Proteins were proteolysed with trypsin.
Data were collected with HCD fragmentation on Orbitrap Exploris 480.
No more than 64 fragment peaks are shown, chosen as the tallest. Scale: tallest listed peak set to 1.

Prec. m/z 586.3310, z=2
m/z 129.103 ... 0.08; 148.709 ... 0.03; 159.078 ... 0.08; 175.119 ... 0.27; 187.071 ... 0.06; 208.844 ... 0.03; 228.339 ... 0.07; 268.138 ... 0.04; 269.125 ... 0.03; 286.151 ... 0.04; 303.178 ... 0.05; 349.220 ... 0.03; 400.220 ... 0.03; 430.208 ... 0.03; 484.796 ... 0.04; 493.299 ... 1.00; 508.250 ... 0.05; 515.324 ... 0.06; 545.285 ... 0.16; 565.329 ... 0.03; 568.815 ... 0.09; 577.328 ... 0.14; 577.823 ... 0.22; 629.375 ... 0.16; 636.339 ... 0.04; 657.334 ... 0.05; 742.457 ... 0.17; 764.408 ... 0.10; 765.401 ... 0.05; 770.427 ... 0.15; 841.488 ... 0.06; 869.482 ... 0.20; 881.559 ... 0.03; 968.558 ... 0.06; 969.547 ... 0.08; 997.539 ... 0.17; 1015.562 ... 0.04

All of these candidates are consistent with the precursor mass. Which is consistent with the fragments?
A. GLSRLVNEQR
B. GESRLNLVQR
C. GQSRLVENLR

Answer: B
Ion types: b and y; matched: 4 for A, 12 for B and 3 for C.

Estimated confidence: 0.99
Peak labels: 159.078 = a2, 175.119 = y1, 187.071 = b2, 286.151 = y2-NH3, 303.178 = y2, 430.208 = b4, 493.299 = y8 2+, 515.324 = y4, 577.328 = prec-H2O 2+, 577.823 = prec-NH3 2+, 629.375 = y5, 657.334 = b6, 742.457 = y6, 770.427 = b7, 841.488 = a8, 869.482 = b8, 968.558 = y8-NH3, 969.547 = a9, 997.539 = b9